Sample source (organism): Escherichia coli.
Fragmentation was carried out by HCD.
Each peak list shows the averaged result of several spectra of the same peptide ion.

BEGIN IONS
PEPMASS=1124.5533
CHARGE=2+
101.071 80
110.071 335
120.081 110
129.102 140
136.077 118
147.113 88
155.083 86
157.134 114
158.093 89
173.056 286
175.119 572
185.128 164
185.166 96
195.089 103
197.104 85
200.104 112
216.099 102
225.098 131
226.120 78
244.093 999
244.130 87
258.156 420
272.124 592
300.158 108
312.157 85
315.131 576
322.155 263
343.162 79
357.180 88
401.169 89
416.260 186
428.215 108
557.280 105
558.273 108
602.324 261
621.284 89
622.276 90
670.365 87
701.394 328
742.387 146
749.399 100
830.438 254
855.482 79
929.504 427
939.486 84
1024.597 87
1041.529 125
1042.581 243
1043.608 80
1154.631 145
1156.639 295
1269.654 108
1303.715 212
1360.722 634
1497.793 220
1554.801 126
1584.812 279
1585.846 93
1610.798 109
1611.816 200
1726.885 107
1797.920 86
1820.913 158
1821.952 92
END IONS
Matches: {"DGAALG(ox)YSHGFNIVEVGEQIR": "99%"}
Modified residues: oxidation on G6
Calculated monoisotopic mass: 2247.0920 Da
Bonds covered: 16 of 20
Protein match: Ketol-acid reductoisomerase (NADP(+)) (ilvC, P05793)
Location: 124-144
Taxon: Escherichia coli
Ions assigned: 244.093 [b3], 1360.722 [y12], 315.131 [b4], 175.119 [y1], 929.504 [y8], 110.071 [H immonium], 701.394 [y6], 1156.639 [y10], 173.056 [b2], 1584.812 [y14], 602.324 [y5], 830.438 [y7], 1042.581 [y9], 1497.793 [y13], 1303.715 [y11], 416.260 [y3], 185.128 [internal AL], 225.098 [internal SH], 136.077 [Y immonium], 157.134 [internal AL-CO], 200.104 [internal GAA], 120.081 [F immonium], 428.215 [b5], 195.089 [internal HG], 216.099 [a3], 749.399 [y13^2+], 158.093 [y1-NH3], 197.104 [internal SH-CO], 101.071 [Q immonium]